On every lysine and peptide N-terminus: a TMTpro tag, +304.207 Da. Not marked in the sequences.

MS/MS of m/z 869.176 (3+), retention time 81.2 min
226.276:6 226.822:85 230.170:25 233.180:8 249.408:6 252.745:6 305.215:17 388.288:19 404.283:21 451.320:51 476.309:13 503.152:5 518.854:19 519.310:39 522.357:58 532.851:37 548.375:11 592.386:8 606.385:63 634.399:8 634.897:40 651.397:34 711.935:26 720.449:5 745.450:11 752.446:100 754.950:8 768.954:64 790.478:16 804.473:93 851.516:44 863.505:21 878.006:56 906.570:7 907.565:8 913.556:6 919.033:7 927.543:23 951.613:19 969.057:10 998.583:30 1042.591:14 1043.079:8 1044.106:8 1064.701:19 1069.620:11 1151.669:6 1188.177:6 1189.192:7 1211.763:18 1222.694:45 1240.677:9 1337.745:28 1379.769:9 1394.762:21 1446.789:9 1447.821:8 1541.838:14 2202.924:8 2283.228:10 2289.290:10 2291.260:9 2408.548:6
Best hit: VDKIFGPGNAFVTEAK - 99%
Modifications: only the fixed ones; Intensity explained: 71%; Bond coverage: 15 of 15; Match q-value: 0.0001; Residues the ladder does not order: none
Ion assignments: y4+ (752.446), b10++ (804.473), b9++ (768.954), b5++ (606.385), y2+ (522.357), b11++ (878.006), y1+ (451.320), y5+ (851.516), b6++ (634.897), b2+ (519.310), b4++ (532.851), y3+ (651.397), y6+ (998.583), y10+ (1337.745), b8++ (711.935), b12++ (927.543), precursor-NH3+++ (863.505), b1+ (404.283), y11+ (1394.762), b3+ (951.613), b4+ (1064.701), b5+ (1211.763), whole tag (305.215), b14++ (1042.591), y12+ (1541.838), b3++ (476.309), y7+ (1069.620), b13-H2O++ (969.057), y9+ (1240.677), y14++ (1044.106), b12-NH3++ (919.033)

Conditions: The peptides come from proteins digested with trypsin. Instrument: Orbitrap Fusion Lumos.